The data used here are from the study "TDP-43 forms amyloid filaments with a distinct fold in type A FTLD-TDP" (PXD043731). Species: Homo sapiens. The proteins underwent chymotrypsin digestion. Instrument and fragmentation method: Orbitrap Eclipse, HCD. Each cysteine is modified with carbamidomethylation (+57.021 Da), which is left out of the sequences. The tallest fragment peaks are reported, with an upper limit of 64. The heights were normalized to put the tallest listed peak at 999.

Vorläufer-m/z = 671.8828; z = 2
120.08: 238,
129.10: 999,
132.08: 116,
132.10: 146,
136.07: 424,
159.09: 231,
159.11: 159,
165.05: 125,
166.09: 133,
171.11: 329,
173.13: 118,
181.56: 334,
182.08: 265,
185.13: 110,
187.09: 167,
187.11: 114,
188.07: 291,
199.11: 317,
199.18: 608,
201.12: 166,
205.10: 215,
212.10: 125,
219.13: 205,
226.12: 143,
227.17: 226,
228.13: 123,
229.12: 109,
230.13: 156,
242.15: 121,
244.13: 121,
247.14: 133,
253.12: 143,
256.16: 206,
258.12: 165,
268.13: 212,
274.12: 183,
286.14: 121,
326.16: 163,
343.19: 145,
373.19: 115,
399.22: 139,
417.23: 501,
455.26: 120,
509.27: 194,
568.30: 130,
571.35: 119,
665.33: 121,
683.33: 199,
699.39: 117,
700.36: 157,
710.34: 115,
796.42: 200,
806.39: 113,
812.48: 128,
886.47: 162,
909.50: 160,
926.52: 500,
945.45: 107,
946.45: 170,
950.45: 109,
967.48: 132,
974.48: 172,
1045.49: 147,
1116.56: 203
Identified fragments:
  132.10 y1 +L
  219.13 y2 +S
  417.23 y4 +PT
  227.17 b2 +II
  571.35 b5 +DKT
  699.39 b6 +Q
  812.48 b7 +L
  926.52 b8 +N
  201.12 y2-H2O
  399.22 y4-H2O
  909.50 b8-NH3
  199.18 a2
  268.13 PTS-H2O internal
  286.14 PTS internal
Possible sequences:
#1 IIDKTQLNPTSL - confident
Theoretical neutral mass: 1341.7504 Da; Precursor error: +0.5 ppm; Explained intensity: 26%; Backbone bonds with an ion: 7 of 11; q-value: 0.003; Observed mass: 1341.751 Da; Peptide ends: one end was not made by the enzyme; Order not shown by the fragments: D3-T5, P9-T10